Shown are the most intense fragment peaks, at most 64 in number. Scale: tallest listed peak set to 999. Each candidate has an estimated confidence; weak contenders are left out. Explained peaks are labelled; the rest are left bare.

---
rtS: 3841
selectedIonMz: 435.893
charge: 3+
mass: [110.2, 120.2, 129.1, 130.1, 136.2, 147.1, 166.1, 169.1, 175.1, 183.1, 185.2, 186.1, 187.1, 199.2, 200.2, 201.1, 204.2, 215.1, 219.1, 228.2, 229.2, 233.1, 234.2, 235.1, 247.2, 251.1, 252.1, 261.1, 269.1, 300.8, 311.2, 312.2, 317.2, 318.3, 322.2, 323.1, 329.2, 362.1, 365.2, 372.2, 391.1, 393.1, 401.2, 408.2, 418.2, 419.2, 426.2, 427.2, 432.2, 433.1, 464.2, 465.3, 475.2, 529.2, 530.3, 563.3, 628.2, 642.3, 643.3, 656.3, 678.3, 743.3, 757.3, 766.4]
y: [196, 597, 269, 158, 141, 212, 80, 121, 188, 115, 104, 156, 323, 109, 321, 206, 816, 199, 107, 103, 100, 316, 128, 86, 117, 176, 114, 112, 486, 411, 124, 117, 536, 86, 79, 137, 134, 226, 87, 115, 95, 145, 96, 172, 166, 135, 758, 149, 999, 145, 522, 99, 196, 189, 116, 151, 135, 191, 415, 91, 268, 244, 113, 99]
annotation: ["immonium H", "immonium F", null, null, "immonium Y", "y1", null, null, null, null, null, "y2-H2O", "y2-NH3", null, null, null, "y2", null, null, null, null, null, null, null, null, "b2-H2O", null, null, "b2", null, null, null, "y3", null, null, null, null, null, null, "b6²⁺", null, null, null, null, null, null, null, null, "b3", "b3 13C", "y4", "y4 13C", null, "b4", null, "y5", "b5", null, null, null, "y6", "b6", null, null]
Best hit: MHYPVDVFIGK (0.99)
Modified residues: none
Calculated mass: 1304.6587 Da
Share of listed intensity explained: 47%
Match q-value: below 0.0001
Measured neutral mass: 1304.657 Da
Order not fixed by the main ion series: M1-H2

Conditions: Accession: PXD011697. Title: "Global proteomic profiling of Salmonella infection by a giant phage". In terms of species, the sample is from Salmonella phage SPN3US. Sample conditions: material: cells; medium: M9CA medium with glucose. Digestion was done with trypsin. Analysis was carried out on Orbitrap Fusion Lumos. Fragment masses are of low resolution, good to about 0.5 m/z.